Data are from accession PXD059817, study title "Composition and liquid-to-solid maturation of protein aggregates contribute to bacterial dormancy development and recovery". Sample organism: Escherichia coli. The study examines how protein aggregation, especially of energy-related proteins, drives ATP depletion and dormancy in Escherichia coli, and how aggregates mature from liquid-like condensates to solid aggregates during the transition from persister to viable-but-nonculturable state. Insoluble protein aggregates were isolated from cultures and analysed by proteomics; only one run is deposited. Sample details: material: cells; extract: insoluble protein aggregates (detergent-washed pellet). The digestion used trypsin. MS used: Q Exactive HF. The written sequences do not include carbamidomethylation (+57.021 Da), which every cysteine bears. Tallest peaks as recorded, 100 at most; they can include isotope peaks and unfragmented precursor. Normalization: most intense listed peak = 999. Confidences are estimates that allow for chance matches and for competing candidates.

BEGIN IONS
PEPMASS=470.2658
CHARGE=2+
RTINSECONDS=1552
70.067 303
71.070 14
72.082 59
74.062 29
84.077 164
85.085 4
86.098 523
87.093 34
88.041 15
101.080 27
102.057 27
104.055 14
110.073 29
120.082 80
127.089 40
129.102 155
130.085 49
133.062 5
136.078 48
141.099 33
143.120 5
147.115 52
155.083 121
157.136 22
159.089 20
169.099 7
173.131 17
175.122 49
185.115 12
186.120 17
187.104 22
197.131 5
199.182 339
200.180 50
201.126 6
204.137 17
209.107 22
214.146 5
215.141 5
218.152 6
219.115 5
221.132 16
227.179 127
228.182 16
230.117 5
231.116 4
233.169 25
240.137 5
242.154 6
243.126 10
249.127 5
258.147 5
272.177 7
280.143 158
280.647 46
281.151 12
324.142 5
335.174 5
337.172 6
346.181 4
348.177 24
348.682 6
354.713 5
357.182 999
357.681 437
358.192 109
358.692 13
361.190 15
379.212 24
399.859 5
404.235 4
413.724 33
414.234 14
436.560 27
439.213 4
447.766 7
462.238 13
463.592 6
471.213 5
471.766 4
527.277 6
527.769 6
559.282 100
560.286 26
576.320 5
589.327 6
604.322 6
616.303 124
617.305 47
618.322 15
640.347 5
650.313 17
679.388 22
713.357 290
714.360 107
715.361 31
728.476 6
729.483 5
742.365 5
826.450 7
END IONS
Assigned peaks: Imm-P at 70.067, Imm-P M+1 at 71.070, Imm-L/I at 86.098, internal-PG at 155.083, y1 at 175.122, a2 at 199.182, b2 at 227.179, b2 M+1 at 228.182, y5 2+ at 280.143, y5 2+ M+1 at 280.647, y5 2+ M+2 at 281.151, y7-H2O 2+ at 348.177, y7 2+ at 357.182, y7 2+ M+1 at 357.681, y3 at 361.190, y8 2+ at 413.724, y4 at 462.238, y5 at 559.282, y5 M+1 at 560.286, y6 at 616.303, y6 M+1 at 617.305, y7 at 713.357, y7 M+1 at 714.360, y7 M+2 at 715.361, y8 at 826.450
First choice: LLPGPTGER
Confidence: 99%
PTMs: none
Calculated mass: 938.5185 Da
Error: -1.6 ppm
Backbone bonds with an ion: 7 of 8
Measured neutral mass: 938.517 Da
Residues the ladder does not order: G7-E8